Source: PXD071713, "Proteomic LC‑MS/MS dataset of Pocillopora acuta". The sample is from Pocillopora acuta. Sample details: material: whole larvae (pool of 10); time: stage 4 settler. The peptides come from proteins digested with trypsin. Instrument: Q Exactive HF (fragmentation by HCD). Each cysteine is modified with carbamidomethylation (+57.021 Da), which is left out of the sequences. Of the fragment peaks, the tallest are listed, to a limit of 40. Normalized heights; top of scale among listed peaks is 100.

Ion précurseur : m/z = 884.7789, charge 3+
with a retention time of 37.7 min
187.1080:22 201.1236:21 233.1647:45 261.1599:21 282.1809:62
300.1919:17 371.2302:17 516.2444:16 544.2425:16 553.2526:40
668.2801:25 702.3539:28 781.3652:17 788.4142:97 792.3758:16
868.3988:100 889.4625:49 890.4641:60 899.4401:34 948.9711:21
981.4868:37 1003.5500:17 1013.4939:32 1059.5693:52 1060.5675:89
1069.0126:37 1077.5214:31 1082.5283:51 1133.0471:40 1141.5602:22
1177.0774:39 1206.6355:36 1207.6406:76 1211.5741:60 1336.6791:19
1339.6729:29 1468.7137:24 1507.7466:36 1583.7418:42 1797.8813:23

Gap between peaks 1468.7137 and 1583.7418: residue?
The two peaks differ by 115.0281; this matches aspartate (D), residue mass 115.0269.

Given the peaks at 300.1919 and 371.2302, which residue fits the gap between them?
The match is alanine (A): gap 71.0383, residue mass 71.0371.

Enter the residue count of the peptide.
Peptide length = 23 residues.

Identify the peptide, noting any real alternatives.
VSLAQQEVTIDEKETISLDCFAR (0.99)

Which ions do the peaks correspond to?
187.1080: b2, 201.1236: internal-SL, 282.1809: b3-18, 300.1919: b3, 371.2302: b4, 553.2526: y4, 668.2801: y5, 781.3652: y6, 792.3758: y13^2+, 868.3988: y7, 899.4401: y15^2+, 948.9711: y16^2+, 981.4868: y8, 1013.4939: y17^2+, 1069.0126: y18-17^2+, 1077.5214: y18^2+, 1082.5283: y9, 1133.0471: y19-17^2+, 1141.5602: y19^2+, 1177.0774: y20^2+, 1211.5741: y10, 1339.6729: y11, 1468.7137: y12, 1583.7418: y13, 1797.8813: y15
Another precursor seems to contribute: FLGNEFGLTPSTNLEK, 2+, precursor 883.95. Ions: 261.1599: b2, 788.4142: y7, 889.4625: y8, 1059.5693: y10, 1206.6355: y11